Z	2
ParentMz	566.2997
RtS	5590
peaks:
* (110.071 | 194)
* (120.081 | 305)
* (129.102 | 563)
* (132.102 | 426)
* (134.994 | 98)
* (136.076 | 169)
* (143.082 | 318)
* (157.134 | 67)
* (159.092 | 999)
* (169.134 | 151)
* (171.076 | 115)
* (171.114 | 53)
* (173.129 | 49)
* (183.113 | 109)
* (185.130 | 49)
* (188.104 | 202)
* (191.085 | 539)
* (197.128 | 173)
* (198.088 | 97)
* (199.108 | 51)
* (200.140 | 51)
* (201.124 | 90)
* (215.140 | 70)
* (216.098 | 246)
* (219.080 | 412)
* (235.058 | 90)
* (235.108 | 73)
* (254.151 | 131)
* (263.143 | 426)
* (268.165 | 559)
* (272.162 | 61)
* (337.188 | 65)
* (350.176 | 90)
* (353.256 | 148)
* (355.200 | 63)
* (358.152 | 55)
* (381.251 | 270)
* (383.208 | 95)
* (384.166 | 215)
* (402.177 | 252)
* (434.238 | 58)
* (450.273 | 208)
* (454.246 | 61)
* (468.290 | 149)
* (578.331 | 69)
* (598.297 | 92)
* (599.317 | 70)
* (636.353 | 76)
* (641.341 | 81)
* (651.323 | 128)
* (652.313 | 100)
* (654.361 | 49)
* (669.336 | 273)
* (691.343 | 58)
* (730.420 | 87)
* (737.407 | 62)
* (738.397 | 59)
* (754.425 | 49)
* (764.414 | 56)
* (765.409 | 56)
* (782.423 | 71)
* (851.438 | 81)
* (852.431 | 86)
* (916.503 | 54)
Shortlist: {"NTWPVAISML": "99%"}
Modified residues: none
Formula: C52H82N12O14S
Calculated monoisotopic mass: 1130.5794 Da
Matched intensity: 51%
Backbone bonds with an ion: 7 of 9
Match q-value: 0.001
Taxon: Homo sapiens
Observed mass: 1130.585 Da
Ions assigned: 132.102 y1, 159.092 imm(W), 188.104 a2, 198.088 b2-H2O, 216.098 b2, 254.151 int. AIS-H2O, 263.143 y2, 268.165 int. PVA, 272.162 int. AIS, 350.176 y3, 381.251 int. PVAI, 383.208 int. WPV, 384.166 b3-H2O, 402.177 b3, 454.246 int. WPVA, 598.297 b5, 641.341 a6, 651.323 b6-H2O, 652.313 b6-NH3, 669.336 b6, 730.420 y7, 754.425 a7, 764.414 b7-H2O, 782.423 b7, 851.438 b8-H2O, 852.431 b8-NH3, 916.503 y8

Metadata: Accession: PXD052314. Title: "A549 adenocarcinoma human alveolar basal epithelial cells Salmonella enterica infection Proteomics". The study covers Escherichia coli and Homo sapiens. Recorded for this sample: strain: A549; material: cells. The experiment did not involve protease digestion of the sample. Peptides were fragmented with HCD and the spectra were recorded on Orbitrap Exploris 480.